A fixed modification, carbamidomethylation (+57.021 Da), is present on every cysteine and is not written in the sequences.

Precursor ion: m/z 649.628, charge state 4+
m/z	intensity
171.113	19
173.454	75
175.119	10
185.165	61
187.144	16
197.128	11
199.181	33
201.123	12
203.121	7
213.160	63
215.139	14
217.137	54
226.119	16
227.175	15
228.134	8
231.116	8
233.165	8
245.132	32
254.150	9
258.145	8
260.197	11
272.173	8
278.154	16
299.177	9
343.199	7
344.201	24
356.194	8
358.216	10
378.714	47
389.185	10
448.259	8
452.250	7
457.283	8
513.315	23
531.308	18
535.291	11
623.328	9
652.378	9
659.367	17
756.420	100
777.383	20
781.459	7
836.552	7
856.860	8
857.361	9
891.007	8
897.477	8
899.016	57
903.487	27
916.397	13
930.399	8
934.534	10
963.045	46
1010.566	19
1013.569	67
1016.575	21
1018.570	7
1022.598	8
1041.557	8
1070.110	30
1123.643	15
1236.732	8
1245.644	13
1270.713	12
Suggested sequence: LVMLLTGAPSIRDVILFPQMKPR - 0.99
Mods: none; Chemical formula: C119H203N31O29S2; Share of listed intensity explained: 68%; Bond coverage: 14 of 22; Species: Fusobacterium nucleatum; Observed mass: 2594.483 Da
Ions assigned:
y1+ +R: 175.119
y2+ +P: 272.173
y4+ +MK: 531.308
y5+ +Q: 659.367
y6+ +P: 756.420
y6++: 378.714
y7+ +F: 903.487
y7++: 452.250
y8+ +L: 1016.575
y15++: 899.016
y16++ +A: 934.534
y17++ +G: 963.045
y18++ +T: 1013.569
y19++ +L: 1070.110
b2+ +LV: 213.160
b3+ +M: 344.201
b4+ +L: 457.283
b8-H2O+: 781.459
a2+: 185.165
internal-LT-CO: 187.144
internal-LT-H2O: 197.128
internal-LL-CO: 199.181
internal-SI: 201.123
internal-VM-CO: 203.121
internal-LT: 215.139
internal-ML-CO: 217.137
internal-PQ: 226.119
internal-LL: 227.175
internal-VM: 231.116
internal-ML: 245.132
internal-LTGA: 343.199
internal-MLL: 358.216

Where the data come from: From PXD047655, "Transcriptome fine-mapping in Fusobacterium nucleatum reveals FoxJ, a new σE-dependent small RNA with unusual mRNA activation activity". The biological source of the sample is Fusobacterium nucleatum subsp. nucleatum ATCC 23726. Sample conditions: strain: ATCC 23726; material: cells; genome: NZ_CP028109.1. Cleavage enzyme: trypsin. Note that the data were acquired on Orbitrap Fusion with HCD fragmentation.